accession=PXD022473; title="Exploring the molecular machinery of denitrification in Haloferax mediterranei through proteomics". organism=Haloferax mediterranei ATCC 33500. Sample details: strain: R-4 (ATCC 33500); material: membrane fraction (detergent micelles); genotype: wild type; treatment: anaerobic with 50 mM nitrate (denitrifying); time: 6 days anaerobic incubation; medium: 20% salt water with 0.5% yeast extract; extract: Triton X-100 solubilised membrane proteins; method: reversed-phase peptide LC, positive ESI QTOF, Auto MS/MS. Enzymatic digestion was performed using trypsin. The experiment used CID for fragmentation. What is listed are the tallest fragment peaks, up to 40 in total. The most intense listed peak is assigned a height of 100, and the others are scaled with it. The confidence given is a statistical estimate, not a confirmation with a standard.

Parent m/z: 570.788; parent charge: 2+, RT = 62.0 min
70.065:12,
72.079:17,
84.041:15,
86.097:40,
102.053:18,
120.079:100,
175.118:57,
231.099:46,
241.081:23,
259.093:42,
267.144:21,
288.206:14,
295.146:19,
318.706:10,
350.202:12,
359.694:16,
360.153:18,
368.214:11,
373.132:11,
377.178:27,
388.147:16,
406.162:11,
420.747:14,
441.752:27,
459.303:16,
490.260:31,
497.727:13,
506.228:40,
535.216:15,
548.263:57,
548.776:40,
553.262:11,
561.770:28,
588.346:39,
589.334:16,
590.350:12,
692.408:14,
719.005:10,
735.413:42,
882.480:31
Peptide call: EEFFEK(+43.01)IR
Match probability: 90%
Modified residues: carbamylation on K6
Calculated monoisotopic mass: 1139.5611 Da
Cleavages seen: 6 of 7
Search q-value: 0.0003
Protein match: NADH dehydrogenase, subunit CD (Ubiquinone) (nuoCD, I3R386)
Protein positions: 351-358
Species: Haloferax mediterranei
Neutral mass: 1139.561 Da
Residues the ladder does not order: none
Annotated peaks:
ion	m/z
y1+	175.118
y2+	288.206
y3+	459.303
y4+	588.346
y5+	735.413
y5++	368.214
y6+	882.480
y6++	441.752
b2+	259.093
b3+	406.162
y5-NH3++	359.694
b2-H2O+	241.081
b3-H2O+	388.147
b4-H2O+	535.216
a1+	102.053
a2+	231.099
int. FF	295.146
imm(L/I)	86.097
imm(F)	120.079